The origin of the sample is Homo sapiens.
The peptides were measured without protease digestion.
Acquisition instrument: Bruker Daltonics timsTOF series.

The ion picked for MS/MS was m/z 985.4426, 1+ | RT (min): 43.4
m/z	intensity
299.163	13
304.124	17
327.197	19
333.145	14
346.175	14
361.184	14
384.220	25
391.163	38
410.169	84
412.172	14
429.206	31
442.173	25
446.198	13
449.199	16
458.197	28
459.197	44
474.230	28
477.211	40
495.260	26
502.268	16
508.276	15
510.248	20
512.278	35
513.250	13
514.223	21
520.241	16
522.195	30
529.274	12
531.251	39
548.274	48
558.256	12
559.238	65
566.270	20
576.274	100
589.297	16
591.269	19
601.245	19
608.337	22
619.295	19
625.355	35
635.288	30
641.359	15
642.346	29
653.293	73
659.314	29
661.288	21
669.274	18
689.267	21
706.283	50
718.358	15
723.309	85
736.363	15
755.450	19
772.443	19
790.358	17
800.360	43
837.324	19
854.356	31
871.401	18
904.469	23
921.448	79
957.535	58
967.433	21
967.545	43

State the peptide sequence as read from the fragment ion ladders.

Taking the precursor at m/z 985.4426 with its charge of 1+, we get a neutral mass of 984.435 Da.

Beginning at water plus a proton (19.018), read the y ions from the C-terminus:
y? 410.169: +391.151 = residues left unassigned
y? 566.270: +156.101 = a gap that fits R, or G + V (order open)
y? 653.293: +87.023 = S
y? 800.360: +147.067 = F
y? 871.401: +71.041 = A
Last y -> MH+ (whole peptide): 114.04 = N

b ions in order from the N-terminus, measured from a proton (1.007):
b? 333.145: +332.138 = residues left unassigned
b? 477.211: +144.066 = a gap that fits G + S (order open)
b? 576.274: +99.063 = V
b? 723.309: +147.035 = M(+15.99)
b? 854.356: +131.047 = M
Step from the final b ion to the whole peptide (MH+ - H2O): 113.08 = L/I

Between the cleavages of b 477.211 and y 566.270, by the precursor mass: 57.03 = G

Peptide: NAFSGVM(ox)ML | calculated mass: 984.441 Da. These steps cannot tell L from I.

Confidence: secure
Marked peaks:
- b(6), 576.274
- b(7), 723.309
- y(3), 410.169
- precursor-CH4SO, 921.448
- y(6), 653.293
- b(6)-NH3, 559.238
- b(7)-NH3, 706.283
- a(6), 548.274
- b(5)-H2O, 459.197
- y(7), 800.360
- b(5), 477.211
- internal SGVM(ox), 391.163
- b(8), 854.356
- y(6)-H2O, 635.288
- b(7)-CH4SO, 659.314
- precursor-H2O, 967.433
- y(5), 566.270
- b(8)-NH3, 837.324
- y(8), 871.401
- b(8)-CH4SO, 790.358
- y(5)-CH4SO, 502.268
- y(6)-CH4SO, 589.297
- y(7)-CH4SO, 736.363
- b(3), 333.145
- y(3)-CH4SO, 346.175
- b(6)-H2O, 558.256